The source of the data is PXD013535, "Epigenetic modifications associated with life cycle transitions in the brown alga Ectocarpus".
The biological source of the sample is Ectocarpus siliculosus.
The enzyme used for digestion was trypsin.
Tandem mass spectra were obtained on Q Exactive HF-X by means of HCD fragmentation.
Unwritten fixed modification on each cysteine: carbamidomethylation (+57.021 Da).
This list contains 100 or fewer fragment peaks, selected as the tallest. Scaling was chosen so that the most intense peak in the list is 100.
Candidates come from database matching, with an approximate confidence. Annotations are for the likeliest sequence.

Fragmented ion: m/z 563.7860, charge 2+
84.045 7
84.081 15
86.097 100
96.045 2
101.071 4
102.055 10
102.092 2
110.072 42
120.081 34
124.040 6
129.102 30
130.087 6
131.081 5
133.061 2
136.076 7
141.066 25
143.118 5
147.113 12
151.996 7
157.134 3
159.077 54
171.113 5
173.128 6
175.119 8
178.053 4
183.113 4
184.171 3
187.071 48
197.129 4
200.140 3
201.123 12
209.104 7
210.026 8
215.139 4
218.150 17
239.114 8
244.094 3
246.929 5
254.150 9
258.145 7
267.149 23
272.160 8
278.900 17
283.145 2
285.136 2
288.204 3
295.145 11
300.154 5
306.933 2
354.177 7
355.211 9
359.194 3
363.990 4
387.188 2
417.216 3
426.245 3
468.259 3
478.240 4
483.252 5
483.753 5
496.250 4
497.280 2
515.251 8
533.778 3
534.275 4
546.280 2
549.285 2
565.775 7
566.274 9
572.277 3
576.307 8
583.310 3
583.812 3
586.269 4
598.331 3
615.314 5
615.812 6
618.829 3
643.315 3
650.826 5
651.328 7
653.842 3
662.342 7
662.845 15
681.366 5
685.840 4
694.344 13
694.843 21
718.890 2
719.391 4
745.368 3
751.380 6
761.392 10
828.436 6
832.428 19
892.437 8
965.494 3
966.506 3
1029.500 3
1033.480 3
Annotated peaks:
y1 +R 175.119
y6 576.307
y8 +GQ 761.392
y9 +A 832.428
b2 +FF 295.145
a2 267.149
imm Q-17 84.045
imm Q 101.071
imm F 120.081
Putative peptide: FFAGQTTAAGR
Chance of being right: 90%
Lower-ranked matches: none found
Modifications: none; Chemical formula: C50H75N15O15; Precursor mass error: +0.7 ppm; Intensity explained: 14%; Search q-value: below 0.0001; Protein: proton-translocating NAD(P)(+) transhydrogenase (Esi_0002_0232, D7FQ93); Residues: 243-253; Measured neutral mass: 1125.557 Da
Apparently also in the isolation window: GEISAVTHFM[+15.9949]TAAHAK (3+), giving y1 147.113, b2 187.071, y2 218.150, b3 300.154, y3 355.211, b4 387.188, y4 426.245, y5 497.280, y6 598.331, y7 745.368, y8 892.437, y9 1029.500